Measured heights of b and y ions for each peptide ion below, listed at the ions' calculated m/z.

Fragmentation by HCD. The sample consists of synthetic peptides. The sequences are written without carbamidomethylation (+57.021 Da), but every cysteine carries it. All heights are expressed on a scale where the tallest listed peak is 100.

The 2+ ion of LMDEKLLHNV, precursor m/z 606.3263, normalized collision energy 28
- {232.1292, 31} y2
- {245.1318, 35} b2
- {360.1588, 24} b3
- {369.1881, 44} y3
- {426.7505, 7} y7++
- {482.2722, 20} y4
- {484.2640, 30} y8++
- {490.7653, 30} b8++
- {547.7868, 53} b9++
- {549.7842, 52} y9++
- {595.3562, 18} y5
- {617.2963, 12} b5
- {723.4512, 18} y6
- {730.3804, 17} b6
- {843.4645, 24} b7
- {852.4938, 22} y7
- {967.5208, 100} y8
- {980.5234, 41} b8
- {1098.5612, 23} y9

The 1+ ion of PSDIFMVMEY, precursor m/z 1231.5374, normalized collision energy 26
- {300.1190, 23} b3
- {311.1237, 2} y2
- {413.2031, 33} b4
- {442.1642, 5} y3
- {541.2327, 2} y4
- {560.2715, 41} b5
- {672.2731, 3} y5
- {691.3120, 88} b6
- {790.3804, 100} b7
- {819.3416, 5} y6
- {921.4209, 38} b8
- {1050.4635, 40} b9

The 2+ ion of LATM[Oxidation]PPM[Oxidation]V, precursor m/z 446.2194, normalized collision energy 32
- {118.0863, 32} y1
- {185.1284, 28} b2
- {265.1216, 12} y2
- {286.1761, 16} b3
- {362.1744, 24} y3
- {433.2115, 46} b4
- {459.2272, 100} y4
- {530.2643, 36} b5
- {627.3171, 9} b6

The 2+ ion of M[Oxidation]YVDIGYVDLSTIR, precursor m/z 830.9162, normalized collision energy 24
- {175.1190, 4} y1
- {288.2030, 3} y2
- {311.1060, 38} b2
- {410.1744, 45} b3
- {476.2827, 10} y4
- {525.2014, 36} b4
- {589.3668, 7} y5
- {638.2854, 18} b5
- {695.3069, 8} b6
- {704.3937, 18} y6
- {803.4622, 17} y7
- {858.3702, 3} b7
- {966.5255, 22} y8
- {1023.5469, 100} y9
- {1136.6310, 23} y10
- {1251.6580, 57} y11
- {1350.7263, 26} y12

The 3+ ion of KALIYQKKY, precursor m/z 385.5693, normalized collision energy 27
- {182.0812, 17} y1
- {200.1394, 3} b2
- {310.1761, 25} y2
- {313.2234, 21} b3
- {359.2183, 2} b6++
- {365.2001, 19} y5++
- {421.7422, 33} y6++
- {423.2658, 2} b7++
- {426.3075, 38} b4
- {438.2711, 35} y3
- {478.2842, 36} y7++
- {487.3133, 5} b8++
- {513.8027, 100} y8++
- {566.3297, 30} y4
- {589.3708, 10} b5
- {717.4294, 2} b6
- {729.3930, 44} y5
- {842.4771, 19} y6
- {845.5244, 5} b7

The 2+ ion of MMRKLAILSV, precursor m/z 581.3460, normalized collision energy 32
- {118.0863, 11} y1
- {205.1183, 65} y2
- {263.0883, 3} b2
- {318.2024, 10} y3
- {330.6878, 2} b5++
- {366.2064, 9} b6++
- {419.1894, 7} b3
- {422.7484, 52} b7++
- {479.2905, 31} b8++
- {522.8065, 16} b9++
- {547.2843, 6} b4
- {660.3684, 17} b5
- {731.4055, 46} b6
- {844.4896, 100} b7
- {957.5736, 47} b8
- {1044.6057, 5} b9

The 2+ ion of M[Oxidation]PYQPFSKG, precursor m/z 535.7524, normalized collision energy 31
- {204.1343, 23} y2
- {245.0954, 16} b2
- {268.1474, 3} y5++
- {291.1663, 25} y3
- {408.1588, 13} b3
- {438.2347, 6} y4
- {462.2347, 14} y8++
- {535.2875, 100} y5
- {536.2173, 15} b4
- {663.3461, 7} y6
- {780.3385, 4} b6
- {826.4094, 18} y7
- {923.4622, 17} y8

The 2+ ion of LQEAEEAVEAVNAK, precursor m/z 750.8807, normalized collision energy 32
- {147.1128, 7} y1
- {218.1499, 9} y2
- {242.1499, 100} b2
- {332.1928, 42} y3
- {371.1925, 44} b3
- {431.2613, 24} y4
- {442.2296, 10} b4
- {502.2984, 34} y5
- {571.2722, 6} b5
- {631.3409, 43} y6
- {694.3386, 2} y13++
- {700.3148, 9} b6
- {730.4094, 32} y7
- {771.3519, 3} b7
- {801.4465, 41} y8
- {930.4891, 40} y9
- {999.4630, 1} b9
- {1059.5317, 36} y10
- {1070.5000, 2} b10
- {1130.5688, 37} y11
- {1259.6113, 62} y12

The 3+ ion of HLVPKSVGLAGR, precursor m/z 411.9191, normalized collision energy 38
- {175.1190, 21} y1
- {232.1404, 6} y2
- {251.1503, 58} b2
- {303.1775, 21} y3
- {331.7029, 6} b6++
- {350.2187, 42} b3
- {394.2429, 4} y8++
- {416.2616, 12} y4
- {442.7693, 3} y9++
- {447.2714, 1} b4
- {473.2831, 100} y5
- {572.3515, 23} y6
- {659.3835, 48} y7
- {787.4785, 6} y8
- {884.5312, 7} y9

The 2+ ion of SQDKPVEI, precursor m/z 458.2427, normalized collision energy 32
- {132.1019, 100} y1
- {216.0979, 68} b2
- {261.1445, 11} y2
- {331.1248, 23} b3
- {360.2129, 3} y3
- {457.2657, 69} y4
- {459.2198, 8} b4
- {556.2725, 11} b5
- {585.3607, 11} y5
- {655.3409, 35} b6
- {700.3876, 52} y6
- {784.3835, 29} b7

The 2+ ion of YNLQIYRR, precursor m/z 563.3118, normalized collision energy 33
- {175.1190, 69} y1
- {278.1135, 100} b2
- {304.1874, 1} y4++
- {331.2201, 3} y2
- {368.2166, 7} y5++
- {391.1976, 28} b3
- {424.7587, 26} y6++
- {481.7802, 32} y7++
- {494.2834, 12} y3
- {519.2562, 11} b4
- {607.3674, 13} y4
- {632.3402, 5} b5
- {735.4260, 15} y5
- {848.5101, 11} y6
- {951.5047, 22} b7
- {962.5530, 4} y7